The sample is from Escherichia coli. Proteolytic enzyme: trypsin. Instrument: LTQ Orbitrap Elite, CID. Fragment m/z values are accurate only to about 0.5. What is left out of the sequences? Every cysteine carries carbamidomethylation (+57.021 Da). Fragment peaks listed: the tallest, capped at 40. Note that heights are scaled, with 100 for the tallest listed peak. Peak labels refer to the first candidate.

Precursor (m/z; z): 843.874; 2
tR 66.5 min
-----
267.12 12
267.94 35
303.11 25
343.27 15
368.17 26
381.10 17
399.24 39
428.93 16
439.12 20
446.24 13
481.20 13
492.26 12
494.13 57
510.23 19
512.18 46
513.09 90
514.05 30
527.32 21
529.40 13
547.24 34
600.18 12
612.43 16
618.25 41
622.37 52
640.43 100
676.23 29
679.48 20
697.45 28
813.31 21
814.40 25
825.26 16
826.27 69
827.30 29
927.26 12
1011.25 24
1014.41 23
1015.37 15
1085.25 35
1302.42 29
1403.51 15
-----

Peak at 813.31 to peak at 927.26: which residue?
The gap comes to 113.95. The residue that fits is asparagine (N), residue mass 114.04.

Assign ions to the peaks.
513.09 (y4) | 676.23 (y5) | 813.31 (y6) | 927.26 (y7) | 1014.41 (y8) | 1085.25 (y9) | 368.17 (b3) | 439.12 (b4) | 1011.25 (b9) | 1302.42 (b11) | 1403.51 (b12) | 267.12 (y2-NH3) | 514.05 (y4 13C) | 1015.37 (y8 13C)

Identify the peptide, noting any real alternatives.
GYFAYASNHYQTHQ
Confidence in the match: 99%

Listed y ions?
y4, y5, y6, y7, y8 and y9.

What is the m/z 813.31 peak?
It is y6 at m/z 813.31: the last 6 residues (HYQTHQ), charge 1+.

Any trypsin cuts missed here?
Count: 0.

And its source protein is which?
Glutarate 2-hydroxylase (glaH, P76621), residues 312 to 325.